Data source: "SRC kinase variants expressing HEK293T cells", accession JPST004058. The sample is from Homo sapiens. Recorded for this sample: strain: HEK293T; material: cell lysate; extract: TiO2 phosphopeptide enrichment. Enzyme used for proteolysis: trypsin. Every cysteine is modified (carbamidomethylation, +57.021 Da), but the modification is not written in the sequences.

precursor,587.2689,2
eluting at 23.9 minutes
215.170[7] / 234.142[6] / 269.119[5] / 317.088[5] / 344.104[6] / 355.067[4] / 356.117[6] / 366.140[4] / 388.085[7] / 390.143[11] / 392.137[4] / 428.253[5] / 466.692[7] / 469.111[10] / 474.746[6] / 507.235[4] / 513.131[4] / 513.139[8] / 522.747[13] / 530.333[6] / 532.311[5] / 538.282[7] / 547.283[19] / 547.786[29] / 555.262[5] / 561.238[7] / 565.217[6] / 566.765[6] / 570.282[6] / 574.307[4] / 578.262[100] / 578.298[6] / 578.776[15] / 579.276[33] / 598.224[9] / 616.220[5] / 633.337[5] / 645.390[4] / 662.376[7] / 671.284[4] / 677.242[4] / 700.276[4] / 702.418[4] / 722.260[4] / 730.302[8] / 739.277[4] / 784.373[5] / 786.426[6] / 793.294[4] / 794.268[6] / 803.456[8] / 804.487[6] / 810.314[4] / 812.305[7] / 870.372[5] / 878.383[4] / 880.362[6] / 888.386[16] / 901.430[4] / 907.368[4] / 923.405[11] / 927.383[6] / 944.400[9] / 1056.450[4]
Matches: {"ERDY(+79.97)LLER": "99%"}
Modified residues: phosphorylation on Y4 | Elemental formula: C47H77N14O19P | Intensity explained: 27% | Backbone bonds with an ion: 4 of 7 | Observed mass: 1172.523 Da
What each peak is: 522.75: y7++, 530.33: y4, 538.28: precursor-H3PO4++, 578.26: precursor-H2O++, 739.28: b5-H2O, 870.37: b6, 888.39: y6